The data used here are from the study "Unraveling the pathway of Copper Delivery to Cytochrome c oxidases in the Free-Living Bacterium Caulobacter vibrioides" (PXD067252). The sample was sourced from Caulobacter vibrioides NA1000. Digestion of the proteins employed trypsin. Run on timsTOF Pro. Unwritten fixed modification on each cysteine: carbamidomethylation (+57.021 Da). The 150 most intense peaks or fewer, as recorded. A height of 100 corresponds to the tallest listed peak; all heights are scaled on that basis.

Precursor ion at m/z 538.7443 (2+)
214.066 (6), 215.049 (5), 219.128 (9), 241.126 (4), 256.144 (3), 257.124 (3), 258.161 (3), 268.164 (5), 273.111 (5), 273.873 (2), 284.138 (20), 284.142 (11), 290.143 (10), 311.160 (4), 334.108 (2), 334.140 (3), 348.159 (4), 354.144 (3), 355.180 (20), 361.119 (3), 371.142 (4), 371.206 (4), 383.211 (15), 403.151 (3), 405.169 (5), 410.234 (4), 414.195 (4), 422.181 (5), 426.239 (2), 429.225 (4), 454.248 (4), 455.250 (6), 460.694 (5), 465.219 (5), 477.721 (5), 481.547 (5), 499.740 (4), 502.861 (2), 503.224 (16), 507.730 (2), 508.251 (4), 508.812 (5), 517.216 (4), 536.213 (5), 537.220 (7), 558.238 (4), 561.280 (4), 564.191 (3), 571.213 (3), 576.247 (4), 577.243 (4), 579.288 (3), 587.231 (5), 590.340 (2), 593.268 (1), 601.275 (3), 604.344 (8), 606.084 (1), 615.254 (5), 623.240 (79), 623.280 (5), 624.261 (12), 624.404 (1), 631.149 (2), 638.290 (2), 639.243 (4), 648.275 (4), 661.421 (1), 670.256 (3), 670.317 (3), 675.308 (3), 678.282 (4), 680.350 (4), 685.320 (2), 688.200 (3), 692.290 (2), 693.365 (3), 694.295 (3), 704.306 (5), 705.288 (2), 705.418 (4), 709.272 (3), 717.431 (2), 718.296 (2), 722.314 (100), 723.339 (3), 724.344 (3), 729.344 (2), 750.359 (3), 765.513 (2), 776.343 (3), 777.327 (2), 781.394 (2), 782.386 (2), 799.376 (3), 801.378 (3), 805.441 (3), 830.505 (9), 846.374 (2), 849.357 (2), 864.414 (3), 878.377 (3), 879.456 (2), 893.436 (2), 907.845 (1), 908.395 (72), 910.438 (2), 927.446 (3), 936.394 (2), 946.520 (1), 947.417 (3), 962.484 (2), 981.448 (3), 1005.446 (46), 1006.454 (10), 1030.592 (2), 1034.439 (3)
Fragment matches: 256.144 int(PW-CO), 284.138 int(PW), 290.143 y2, 334.108 int(SMD), 355.180 b3, 383.211 int(PWV), 405.169 y3, 454.248 b4, 503.224 y8^2+, 536.213 y4, 623.240 y5, 704.306 y6-H2O, 705.288 y6-NH3, 722.314 y6, 908.395 y7, 1005.446 y8, 1006.454 y8 M+1
Proposed peptide: APWVSMDDR
Match confidence: very strong
Molecular formula: C46H69N13O15S
Precursor error: -1.5 ppm
Bond coverage: 7 of 8
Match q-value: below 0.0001